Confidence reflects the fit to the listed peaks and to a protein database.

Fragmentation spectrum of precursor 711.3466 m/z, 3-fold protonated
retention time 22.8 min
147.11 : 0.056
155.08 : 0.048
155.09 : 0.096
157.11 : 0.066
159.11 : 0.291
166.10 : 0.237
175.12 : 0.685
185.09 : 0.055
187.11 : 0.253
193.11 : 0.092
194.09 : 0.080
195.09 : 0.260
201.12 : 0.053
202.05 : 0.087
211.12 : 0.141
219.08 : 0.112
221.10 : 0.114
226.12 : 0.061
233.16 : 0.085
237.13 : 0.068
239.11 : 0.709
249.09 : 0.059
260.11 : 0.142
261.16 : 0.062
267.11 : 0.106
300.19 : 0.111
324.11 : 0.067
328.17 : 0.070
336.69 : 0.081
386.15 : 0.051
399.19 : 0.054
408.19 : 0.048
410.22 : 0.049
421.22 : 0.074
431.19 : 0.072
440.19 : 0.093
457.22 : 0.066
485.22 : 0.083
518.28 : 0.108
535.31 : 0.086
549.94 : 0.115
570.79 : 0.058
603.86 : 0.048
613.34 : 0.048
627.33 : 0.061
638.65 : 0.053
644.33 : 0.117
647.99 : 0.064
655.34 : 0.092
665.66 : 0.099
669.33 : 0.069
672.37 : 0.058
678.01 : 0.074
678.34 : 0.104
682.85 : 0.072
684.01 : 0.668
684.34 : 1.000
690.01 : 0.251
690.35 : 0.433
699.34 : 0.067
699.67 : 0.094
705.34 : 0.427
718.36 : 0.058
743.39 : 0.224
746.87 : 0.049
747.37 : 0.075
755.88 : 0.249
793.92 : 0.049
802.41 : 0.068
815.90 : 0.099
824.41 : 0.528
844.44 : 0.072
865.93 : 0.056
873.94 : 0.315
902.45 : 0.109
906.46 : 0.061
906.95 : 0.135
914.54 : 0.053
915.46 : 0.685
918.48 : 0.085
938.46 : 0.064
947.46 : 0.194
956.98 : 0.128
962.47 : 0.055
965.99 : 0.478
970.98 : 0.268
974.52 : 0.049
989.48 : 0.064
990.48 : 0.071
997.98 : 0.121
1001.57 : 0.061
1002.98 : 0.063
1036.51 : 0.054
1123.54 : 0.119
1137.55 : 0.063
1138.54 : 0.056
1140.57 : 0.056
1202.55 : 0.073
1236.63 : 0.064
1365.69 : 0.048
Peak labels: b2 = 239.11, y1 = 175.12, y15-CH4SO^2 = 915.46, y13^2 = 824.41, y16-CH4SO^2 = 965.99, prec-CH4SO^3+i = 690.35, prec-H2O^3 = 705.34, y14^2 = 873.94, prec-CH4SO^3 = 690.01, y12^2 = 755.88, y15^2 = 947.46, a2 = 211.12, y16^2 = 997.98, y9-NH3 = 1123.54, b2-H2O = 221.10, y4-NH3 = 518.28, y16^3 = 665.66, y13-NH3^2 = 815.90, b7^2 = 440.19, y5-NH3 = 655.34, y4 = 535.31, b4 = 485.22, y5^2 = 336.69, y12-H2O^2+i = 747.37, b4-CH4SO = 421.22, b7-H2O^2 = 431.19, y11-NH3^2 = 682.85, y5-NH3^2 = 328.17, y6-NH3 = 802.41, y1-H2O = 157.11, a4 = 457.22, y10-NH3 = 1236.63, y16-NH3^2 = 989.48, y15-H2O^2 = 938.46, y10^2 = 627.33, y5 = 672.37, y9^2 = 570.79, y9 = 1140.57, y8-NH3 = 1036.51, b3 = 386.15, y6^2 = 410.22, y12-H2O^2 = 746.87
Ranking:
* HTM(ox)VHEQISSFFHGFRR (99%)
Theoretical neutral mass: 2131.0170 Da
Cleavages seen: 11 of 16
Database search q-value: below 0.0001
Protein match: Citrate synthase (gltA, B6EHU9)
Residues: 111-127

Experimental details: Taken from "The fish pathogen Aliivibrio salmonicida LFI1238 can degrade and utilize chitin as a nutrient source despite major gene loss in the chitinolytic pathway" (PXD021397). The analysed material came from Aliivibrio salmonicida LFI1238. Experimental condition: strain: LFI1238; medium: minimal medium with 1% beta-chitin as sole carbon source; time: mid-exponential phase. The digesting enzyme was trypsin. Instrument: Q Exactive (fragmentation by HCD).